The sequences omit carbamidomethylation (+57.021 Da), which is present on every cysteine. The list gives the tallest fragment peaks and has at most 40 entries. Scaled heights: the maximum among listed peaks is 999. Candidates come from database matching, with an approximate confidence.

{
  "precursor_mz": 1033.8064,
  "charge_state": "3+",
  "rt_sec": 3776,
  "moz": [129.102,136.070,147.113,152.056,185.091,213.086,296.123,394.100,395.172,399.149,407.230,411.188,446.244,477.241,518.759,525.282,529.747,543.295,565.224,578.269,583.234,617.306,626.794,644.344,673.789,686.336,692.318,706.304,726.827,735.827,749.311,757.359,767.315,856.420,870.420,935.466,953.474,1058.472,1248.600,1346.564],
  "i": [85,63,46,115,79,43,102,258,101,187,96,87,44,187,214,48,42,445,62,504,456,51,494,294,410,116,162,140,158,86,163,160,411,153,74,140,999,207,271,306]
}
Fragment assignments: {"147.113": "y1 +K", "446.244": "y4 +PAM", "543.295": "y5 +P", "644.344": "y6 +T", "856.420": "y8 +PD", "953.474": "y9 +P", "477.241": "y9^2+", "1346.564": "y12 +PDT[Phospho]", "673.789": "y12^2+", "185.091": "b2 +PS", "411.188": "b4 +PE", "583.234": "b6 +GD", "767.315": "b8 +PS", "1058.472": "b11 +PPP", "129.102": "y1-H2O", "935.466": "y9-H2O", "518.759": "y10-H3PO4^2+", "1248.600": "y12-H3PO4", "565.224": "b6-H2O", "749.311": "b8-H2O", "213.086": "internal DP", "394.100": "internal PDT[Phospho]", "399.149": "internal PEGD", "617.306": "internal PPPPPM"}
Proposed sequence: PSPEGDPSPPPPPMSALVPDT[Phospho]PPDTPPAMK (0.90)
Modifications: phosphorylation on T21 | Calculated monoisotopic mass: 3098.4018 Da | Intensity explained: 69% | Species: Homo sapiens

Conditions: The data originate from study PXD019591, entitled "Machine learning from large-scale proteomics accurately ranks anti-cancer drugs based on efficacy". In terms of species, the sample is from Homo sapiens. Conditions of this sample: material: cancer cell line. Proteolytic enzyme: trypsin. MS instrument: Q Exactive Plus.